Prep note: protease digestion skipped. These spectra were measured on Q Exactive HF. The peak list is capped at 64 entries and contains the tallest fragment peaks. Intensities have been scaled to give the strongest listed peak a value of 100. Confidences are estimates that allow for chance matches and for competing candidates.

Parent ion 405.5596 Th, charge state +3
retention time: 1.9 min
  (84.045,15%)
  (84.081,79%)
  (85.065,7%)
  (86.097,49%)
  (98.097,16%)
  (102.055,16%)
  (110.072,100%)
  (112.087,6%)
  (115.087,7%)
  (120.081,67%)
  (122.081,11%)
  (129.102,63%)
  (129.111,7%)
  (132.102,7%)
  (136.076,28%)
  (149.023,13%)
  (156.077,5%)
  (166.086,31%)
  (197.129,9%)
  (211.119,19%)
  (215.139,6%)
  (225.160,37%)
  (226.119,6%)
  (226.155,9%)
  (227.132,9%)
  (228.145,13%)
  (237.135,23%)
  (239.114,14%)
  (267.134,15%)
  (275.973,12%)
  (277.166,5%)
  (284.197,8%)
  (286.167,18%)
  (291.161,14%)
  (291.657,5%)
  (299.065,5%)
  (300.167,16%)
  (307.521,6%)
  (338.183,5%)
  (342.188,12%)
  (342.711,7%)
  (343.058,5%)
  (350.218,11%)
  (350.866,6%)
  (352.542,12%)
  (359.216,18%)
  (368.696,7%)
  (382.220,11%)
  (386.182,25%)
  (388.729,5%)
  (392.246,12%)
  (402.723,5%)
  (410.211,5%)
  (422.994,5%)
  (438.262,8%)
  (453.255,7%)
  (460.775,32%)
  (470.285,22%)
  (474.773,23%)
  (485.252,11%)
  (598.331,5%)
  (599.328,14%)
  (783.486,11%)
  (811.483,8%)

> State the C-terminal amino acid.
Phenylalanine, F.

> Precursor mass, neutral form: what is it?
Mass (neutral) 1213.657 Da, computed as (m/z − 1.00728) × 3.

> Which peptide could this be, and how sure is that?
ARNKEIVHTF [firm, 99%]

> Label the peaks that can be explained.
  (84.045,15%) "immonium E-H2O"
  (84.081,79%) "immonium K-NH3"
  (85.065,7%) "unassigned"
  (86.097,49%) "immonium L/I"
  (98.097,16%) "unassigned"
  (102.055,16%) "immonium E"
  (110.072,100%) "immonium H"
  (112.087,6%) "immonium R-NH3"
  (115.087,7%) "unassigned"
  (120.081,67%) "immonium F"
  (122.081,11%) "unassigned"
  (129.102,63%) "unassigned"
  (129.111,7%) "unassigned"
  (132.102,7%) "unassigned"
  (136.076,28%) "unassigned"
  (149.023,13%) "unassigned"
  (156.077,5%) "unassigned"
  (166.086,31%) "y1+"
  (197.129,9%) "unassigned"
  (211.119,19%) "b2-NH3+"
  (215.139,6%) "unassigned"
  (225.160,37%) "unassigned"
  (226.119,6%) "unassigned"
  (226.155,9%) "unassigned"
  (227.132,9%) "b4-NH3++"
  (228.145,13%) "b2+"
  (237.135,23%) "int VH"
  (239.114,14%) "int HT"
  (267.134,15%) "y2+"
  (275.973,12%) "unassigned"
  (277.166,5%) "unassigned"
  (284.197,8%) "unassigned"
  (286.167,18%) "unassigned"
  (291.161,14%) "b5-H2O++"
  (291.657,5%) "b5-NH3++"
  (299.065,5%) "unassigned"
  (300.167,16%) "b5++"
  (307.521,6%) "unassigned"
  (338.183,5%) "int VHT"
  (342.188,12%) "b3+"
  (342.711,7%) "unassigned"
  (343.058,5%) "unassigned"
  (350.218,11%) "int IVH"
  (350.866,6%) "unassigned"
  (352.542,12%) "unassigned"
  (359.216,18%) "unassigned"
  (368.696,7%) "unassigned"
  (382.220,11%) "unassigned"
  (386.182,25%) "y3-H2O+"
  (388.729,5%) "unassigned"
  (392.246,12%) "unassigned"
  (402.723,5%) "unassigned"
  (410.211,5%) "unassigned"
  (422.994,5%) "unassigned"
  (438.262,8%) "unassigned"
  (453.255,7%) "b4-NH3+"
  (460.775,32%) "unassigned"
  (470.285,22%) "b4+"
  (474.773,23%) "b8++"
  (485.252,11%) "y4-H2O+"
  (598.331,5%) "y5-H2O+"
  (599.328,14%) "b5+"
  (783.486,11%) "a7+"
  (811.483,8%) "b7+"

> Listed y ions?
y1 and y2.

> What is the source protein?
WD repeat-containing protein 36 (WDR36, Q8NI36), residues 93 to 102.